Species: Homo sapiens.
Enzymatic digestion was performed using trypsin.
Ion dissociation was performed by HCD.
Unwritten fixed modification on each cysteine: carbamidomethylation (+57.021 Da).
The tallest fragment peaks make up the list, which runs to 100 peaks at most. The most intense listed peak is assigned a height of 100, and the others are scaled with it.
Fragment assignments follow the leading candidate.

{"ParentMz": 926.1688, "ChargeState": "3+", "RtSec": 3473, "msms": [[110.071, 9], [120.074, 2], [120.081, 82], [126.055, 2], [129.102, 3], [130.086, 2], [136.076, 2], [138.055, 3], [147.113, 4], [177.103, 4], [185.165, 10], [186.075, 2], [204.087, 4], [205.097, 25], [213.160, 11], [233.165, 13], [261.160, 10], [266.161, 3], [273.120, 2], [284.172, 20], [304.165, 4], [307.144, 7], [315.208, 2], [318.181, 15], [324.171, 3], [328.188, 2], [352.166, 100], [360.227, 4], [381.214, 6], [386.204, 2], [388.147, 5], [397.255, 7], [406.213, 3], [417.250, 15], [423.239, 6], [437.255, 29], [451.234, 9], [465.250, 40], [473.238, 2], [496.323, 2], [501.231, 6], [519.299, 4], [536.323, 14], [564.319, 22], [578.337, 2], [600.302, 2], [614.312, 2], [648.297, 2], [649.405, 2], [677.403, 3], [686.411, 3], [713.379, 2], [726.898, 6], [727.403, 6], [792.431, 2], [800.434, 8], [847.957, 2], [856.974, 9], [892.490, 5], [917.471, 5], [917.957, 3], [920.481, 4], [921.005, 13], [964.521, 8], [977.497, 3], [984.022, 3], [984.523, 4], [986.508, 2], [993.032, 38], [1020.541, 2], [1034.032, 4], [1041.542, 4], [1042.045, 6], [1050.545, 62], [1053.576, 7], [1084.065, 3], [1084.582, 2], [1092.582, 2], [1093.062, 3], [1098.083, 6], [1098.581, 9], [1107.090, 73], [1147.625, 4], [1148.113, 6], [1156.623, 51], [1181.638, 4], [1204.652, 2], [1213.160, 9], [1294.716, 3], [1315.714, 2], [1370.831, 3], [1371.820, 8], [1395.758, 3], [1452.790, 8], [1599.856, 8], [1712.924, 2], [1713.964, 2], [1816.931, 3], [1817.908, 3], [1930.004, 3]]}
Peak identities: 147.113 -> y1 +K; 284.172 -> y2 +H; 397.255 -> y3 +L; 496.323 -> y4 +V; 1053.576 -> y9; 1181.638 -> y10 +Q; 1294.716 -> y11 +L; 1395.758 -> y12 +T; 1452.790 -> y13 +G; 726.898 -> y13(2+); 1599.856 -> y14 +F; 800.434 -> y14(2+); 1712.924 -> y15 +L; 856.974 -> y15(2+); 892.490 -> y16(2+) +A; 921.005 -> y17(2+) +G; 964.521 -> y18(2+) +S; 993.032 -> y19(2+) +G; 1050.545 -> y20(2+) +D; 1107.090 -> y21(2+) +I; 1156.623 -> y22(2+) +V; 1213.160 -> y23(2+) +I; 205.097 -> b2 +FG; 352.166 -> b3 +F; 465.250 -> b4 +I; 564.319 -> b5 +V; 677.403 -> b6 +I; 792.431 -> b7 +D; 129.102 -> y1-H2O; 130.086 -> y1-NH3; 266.161 -> y2-H2O; 984.022 -> y19-H2O(2+); 984.523 -> y19-NH3(2+); 1041.542 -> y20-H2O(2+); 1098.083 -> y21-H2O(2+); 1098.581 -> y21-NH3(2+); 1147.625 -> y22-H2O(2+); 1148.113 -> y22-NH3(2+); 1204.652 -> y23-NH3(2+); 177.103 -> a2; 324.171 -> a3; 437.255 -> a4; 536.323 -> a5; 649.405 -> a6; 920.481 -> precursor-NH3(3+); 185.165 -> int IV-CO; 213.160 -> int IV; 233.165 -> int FI-CO; 261.160 -> int FI; 273.120 -> int GNT; 318.181 -> int GFI; 328.188 -> int VID; 360.227 -> int FIV; 417.250 -> int GFIV; 110.071 -> H immonium; 120.081 -> F immonium; 727.403 -> y13(2+) 13C; 1042.045 -> y20-H2O(2+) 13C
Best match: FGFIVIDGSGALFGTLQGNTREVLHK (firm)
Chemical formula: C127H198N34O36
Calculated mass: 2775.4708 Da
Precursor mass error: +5.0 ppm
Explained intensity: 85%
Bond coverage: 20 of 25
Source protein: Eukaryotic peptide chain release factor subunit 1 (ETF1, P62495)
Residues: 146-171
Organism: Homo sapiens
Measured neutral mass: 2775.485 Da
Order not shown by the fragments: F1-G2, G18-E22